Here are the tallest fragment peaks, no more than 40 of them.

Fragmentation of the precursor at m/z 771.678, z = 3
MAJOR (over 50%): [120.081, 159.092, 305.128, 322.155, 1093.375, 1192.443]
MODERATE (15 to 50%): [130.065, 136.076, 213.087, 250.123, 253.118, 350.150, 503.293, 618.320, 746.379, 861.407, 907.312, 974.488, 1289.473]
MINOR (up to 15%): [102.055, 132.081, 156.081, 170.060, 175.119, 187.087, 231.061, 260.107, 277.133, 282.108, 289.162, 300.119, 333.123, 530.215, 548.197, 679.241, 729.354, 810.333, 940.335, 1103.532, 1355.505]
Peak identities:
102.06	immonium E
136.08	immonium Y
175.12	y1
231.06	b2
282.11	internal PDS-H2O
289.16	y2
300.12	internal PDS
503.29	y4
548.20	b5-H2O
618.32	y5
679.24	b6-H2O
729.35	y6-NH3
746.38	y6
810.33	b7
861.41	y7
974.49	y8
1103.53	y9
Peptide: N(+0.98)DYATMLPDSTEIDQDTINR - 0.98
Modified residues: deamidation on N1
Formula: C95H149N25O40S
Calculated mass: 2312.0114 Da
Share of listed intensity explained: 32%
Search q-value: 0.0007
From protein: Collagen alpha-2(VI) chain (COL6A2, P12110)
Taxon: Homo sapiens
Neutral mass: 2312.012 Da
Residues the ladder does not order: N1-D2, Y3-L7, P8-T11, T17-I18

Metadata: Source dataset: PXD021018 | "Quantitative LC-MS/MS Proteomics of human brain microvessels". The sample was taken from Homo sapiens. Sample conditions: material: brain microvessels; extract: tryptic peptides (FASP). Cleavage enzyme: trypsin. Instrument: Q Exactive HF; fragmentation: HCD.